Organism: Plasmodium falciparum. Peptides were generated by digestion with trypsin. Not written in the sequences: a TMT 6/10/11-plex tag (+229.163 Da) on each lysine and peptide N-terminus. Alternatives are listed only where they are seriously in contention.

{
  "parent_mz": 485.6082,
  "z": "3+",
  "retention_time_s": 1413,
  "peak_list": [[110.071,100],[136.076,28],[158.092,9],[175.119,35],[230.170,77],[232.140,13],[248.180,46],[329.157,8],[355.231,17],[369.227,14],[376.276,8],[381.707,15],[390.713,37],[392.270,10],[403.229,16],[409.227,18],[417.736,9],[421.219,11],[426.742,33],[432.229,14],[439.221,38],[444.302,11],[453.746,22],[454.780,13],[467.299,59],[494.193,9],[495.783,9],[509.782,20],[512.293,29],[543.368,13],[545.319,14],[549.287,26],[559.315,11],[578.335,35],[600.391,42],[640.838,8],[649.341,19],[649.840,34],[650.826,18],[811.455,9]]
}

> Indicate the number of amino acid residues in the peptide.
It contains 8 residues.

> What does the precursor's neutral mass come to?
From (m/z − 1.00728) × 3 we get 1453.803 Da.

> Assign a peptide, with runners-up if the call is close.
#1 SN(+0.98)DKNVYR [high]

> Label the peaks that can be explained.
{"immonium Y": 136.076, "y1-NH3": 158.092, "y1": 175.119, "intact tag": 230.170, "b2": 432.229, "y5^2": 454.780, "b5^2": 509.782, "y6^2": 512.293, "b6^2": 559.315}

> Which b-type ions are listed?
b2, b5 and b6.

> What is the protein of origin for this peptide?
Uncharacterized protein (PF3D7_1238500, Q8I538), residues 1334 to 1341.

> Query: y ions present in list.
y1, y5 and y6.